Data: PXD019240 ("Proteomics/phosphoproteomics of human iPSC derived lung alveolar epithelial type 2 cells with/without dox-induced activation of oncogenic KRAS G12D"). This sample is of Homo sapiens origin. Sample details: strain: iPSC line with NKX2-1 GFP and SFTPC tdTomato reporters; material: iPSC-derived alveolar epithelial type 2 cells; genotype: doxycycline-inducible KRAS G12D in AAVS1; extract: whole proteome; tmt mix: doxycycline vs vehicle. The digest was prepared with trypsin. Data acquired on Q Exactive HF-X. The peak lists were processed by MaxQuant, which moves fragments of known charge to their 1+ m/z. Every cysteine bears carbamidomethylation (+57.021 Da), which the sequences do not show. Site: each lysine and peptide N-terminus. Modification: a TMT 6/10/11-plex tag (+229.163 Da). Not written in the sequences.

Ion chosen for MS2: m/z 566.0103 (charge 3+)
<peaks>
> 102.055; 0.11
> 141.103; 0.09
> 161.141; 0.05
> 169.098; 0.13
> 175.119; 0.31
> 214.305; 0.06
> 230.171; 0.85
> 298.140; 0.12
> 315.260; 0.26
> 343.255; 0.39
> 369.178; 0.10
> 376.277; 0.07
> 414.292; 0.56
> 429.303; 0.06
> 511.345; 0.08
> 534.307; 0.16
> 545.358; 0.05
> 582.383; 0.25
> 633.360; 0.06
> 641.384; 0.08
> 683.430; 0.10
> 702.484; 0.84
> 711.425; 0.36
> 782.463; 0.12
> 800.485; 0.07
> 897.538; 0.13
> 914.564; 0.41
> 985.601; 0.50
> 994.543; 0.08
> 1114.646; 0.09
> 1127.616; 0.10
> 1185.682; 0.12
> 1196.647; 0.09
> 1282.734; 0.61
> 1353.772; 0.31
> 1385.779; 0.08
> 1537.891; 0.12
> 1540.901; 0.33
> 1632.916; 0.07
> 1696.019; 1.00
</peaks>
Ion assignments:
102.055: imm(E)
141.103: internal-AP-CO
169.098: internal-AP
175.119: y1
230.171: cleaved tag
298.140: internal-PAE
315.260: a1
343.255: b1
369.178: internal-APAE
414.292: b2
429.303: internal-AK
511.345: b3
582.383: b4
633.360: y10-NH3++
641.384: internal-PDAK
683.430: a5
702.484: y4
711.425: b5
782.463: b6
800.485: y5-NH3
897.538: y6-NH3
914.564: y6
985.601: y7
994.543: b8
1114.646: y8
1185.682: y9
1282.734: y10
1353.772: y11
1696.019: prec
Best hit: IAPAEAPDAKVR
Confidence: 99%
Alternatives: n/a
Mods: only the fixed ones
Monoisotopic mass: 1695.0085 Da
Precursor error: +0.3 ppm
Species: Homo sapiens
Order not fixed by the main ion series: P7-D8, A9-V11